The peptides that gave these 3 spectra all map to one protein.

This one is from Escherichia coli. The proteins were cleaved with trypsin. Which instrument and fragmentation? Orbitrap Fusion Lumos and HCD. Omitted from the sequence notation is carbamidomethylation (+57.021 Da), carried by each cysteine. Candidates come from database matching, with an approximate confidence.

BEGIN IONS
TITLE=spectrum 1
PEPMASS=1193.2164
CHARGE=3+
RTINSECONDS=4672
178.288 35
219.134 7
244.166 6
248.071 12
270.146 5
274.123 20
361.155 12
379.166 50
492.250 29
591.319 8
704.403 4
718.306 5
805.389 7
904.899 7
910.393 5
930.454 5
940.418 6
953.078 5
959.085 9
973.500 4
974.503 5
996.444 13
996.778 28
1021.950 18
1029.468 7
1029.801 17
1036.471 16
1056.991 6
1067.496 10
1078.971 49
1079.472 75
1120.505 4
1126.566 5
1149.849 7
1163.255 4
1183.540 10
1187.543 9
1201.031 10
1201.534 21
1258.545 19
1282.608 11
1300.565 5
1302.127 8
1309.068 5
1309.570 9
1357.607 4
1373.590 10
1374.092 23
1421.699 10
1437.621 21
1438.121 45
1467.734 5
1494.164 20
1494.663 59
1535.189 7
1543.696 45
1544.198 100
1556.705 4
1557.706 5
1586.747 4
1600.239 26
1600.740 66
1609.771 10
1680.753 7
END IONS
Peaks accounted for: 1544.198 is b26++ isotope; 1079.472 is b18++ isotope; 1600.740 is b27++ isotope; 1494.663 is b25++ isotope; 379.166 is y3; 1078.971 is b18++; 1438.121 is b24++ isotope; 1543.696 is b26++; 492.250 is y4; 1600.239 is b27++; 1374.092 is b23++ isotope; 1201.534 is b20++ isotope; 1437.621 is b24++; 1494.164 is b25++; 1258.545 is b21++; 1021.950 is b17++; 361.155 is y3-H2O; 1373.590 is b23++; 1201.031 is b20++; 1421.699 is y12; 1309.570 is b22++ isotope; 1187.543 is precursor-NH3+++; 591.319 is y5; 1535.189 is b26-NH3++; 219.134 is y2; 904.899 is b15++; 940.418 is b16++; 718.306 is int(PFDTEQ); 1300.565 is b22-NH3++; 1309.068 is b22++; 1557.706 is b13 isotope; 1556.705 is b13; 1357.607 is b11; 1120.505 is y28+++; 704.403 is y6
Plausible peptides: {"FALFDDERYAEAQHDAYNPFDTEQLVICSL": 0.99}

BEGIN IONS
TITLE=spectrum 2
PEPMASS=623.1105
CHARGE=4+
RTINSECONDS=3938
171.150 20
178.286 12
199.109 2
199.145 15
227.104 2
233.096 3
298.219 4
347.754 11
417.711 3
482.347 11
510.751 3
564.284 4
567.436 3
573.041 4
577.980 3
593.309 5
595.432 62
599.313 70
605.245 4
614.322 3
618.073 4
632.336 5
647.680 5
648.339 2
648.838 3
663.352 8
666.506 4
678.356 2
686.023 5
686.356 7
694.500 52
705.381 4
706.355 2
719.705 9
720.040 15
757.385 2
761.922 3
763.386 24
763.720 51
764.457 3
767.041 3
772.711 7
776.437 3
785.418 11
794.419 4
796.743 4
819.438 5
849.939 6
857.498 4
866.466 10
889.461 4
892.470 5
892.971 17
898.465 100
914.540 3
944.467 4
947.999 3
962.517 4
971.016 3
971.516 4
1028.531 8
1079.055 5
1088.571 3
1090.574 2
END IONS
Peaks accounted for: 898.465 is y14++; 599.313 is y14+++; 595.432 is b5; 694.500 is b6; 785.418 is y12++; 482.347 is b4; 347.754 is b6++; 866.466 is y14-CH4SO++; 663.352 is y5; 849.939 is y13++; 632.336 is y15+++; 889.461 is y14-H2O++; 962.517 is y7; 564.284 is y4; 666.506 is a6; 298.219 is b5++; 857.498 is b14++; 947.999 is y15++; 776.437 is y6; 567.436 is a5; 614.322 is y9++; 764.457 is b13++; 1090.574 is y8; 227.104 is int(PE); 706.355 is int(PETLQH); 199.109 is int(PE-CO); 678.356 is y10++
Plausible peptides: {"RVLIIVPETLQHQWLVEM[Oxidation]LR": 0.98}

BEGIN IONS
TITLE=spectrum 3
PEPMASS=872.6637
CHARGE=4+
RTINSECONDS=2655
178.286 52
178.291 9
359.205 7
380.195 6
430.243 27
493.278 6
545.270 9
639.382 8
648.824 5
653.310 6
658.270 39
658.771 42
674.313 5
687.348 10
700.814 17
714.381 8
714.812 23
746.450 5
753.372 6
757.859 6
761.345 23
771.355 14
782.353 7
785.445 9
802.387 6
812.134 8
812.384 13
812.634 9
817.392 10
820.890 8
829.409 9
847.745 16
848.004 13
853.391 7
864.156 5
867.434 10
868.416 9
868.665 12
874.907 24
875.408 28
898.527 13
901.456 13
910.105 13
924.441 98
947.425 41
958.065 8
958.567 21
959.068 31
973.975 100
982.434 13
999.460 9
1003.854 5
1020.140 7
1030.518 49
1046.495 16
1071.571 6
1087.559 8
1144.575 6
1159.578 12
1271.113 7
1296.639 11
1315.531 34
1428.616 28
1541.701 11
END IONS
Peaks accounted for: 973.975 is y17++; 924.441 is y16++; 1030.518 is y18++; 658.771 is b10++ isotope; 947.425 is y8; 658.270 is b10++; 1315.531 is b10; 875.408 is y15++ isotope; 1428.616 is b11; 430.243 is y4; 874.907 is y15++; 714.812 is b11++; 761.345 is y7; 1046.495 is y9; 847.745 is b21+++; 771.355 is b12++; 812.384 is y27++++ isotope; 982.434 is b8; 1159.578 is y10; 868.665 is precursor-NH3++++ isotope; 1541.701 is b12; 1296.639 is y11; 817.392 is y14++; 687.348 is y18+++; 868.416 is precursor-NH3++++; 545.270 is y5; 812.634 is y27++++ 2nd isotope; 812.134 is y27++++; 820.890 is b13++; 1020.140 is b25+++; 1271.113 is b21++; 853.391 is b7; 782.353 is b6; 359.205 is y3; 653.310 is b5; 1144.575 is y20++; 380.195 is b3; 493.278 is b4; 648.824 is y11++; 674.313 is y6
Plausible peptides: {"LEHLCEAEW[Dioxidation]DLLVVDEAHHLVWSEDAPSR": 0.90}

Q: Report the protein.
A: RNA polymerase-associated protein RapA (rapA, P60241).

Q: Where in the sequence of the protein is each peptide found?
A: RVLIIVPETLQHQWLVEMLR (202-221), FALFDDERYAEAQHDAYNPFDTEQLVICSL (227-256), LEHLCEAEWDLLVVDEAHHLVWSEDAPSR (266-294).

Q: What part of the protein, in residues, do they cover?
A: The covered part amounts to 79 of 968 residues (8%).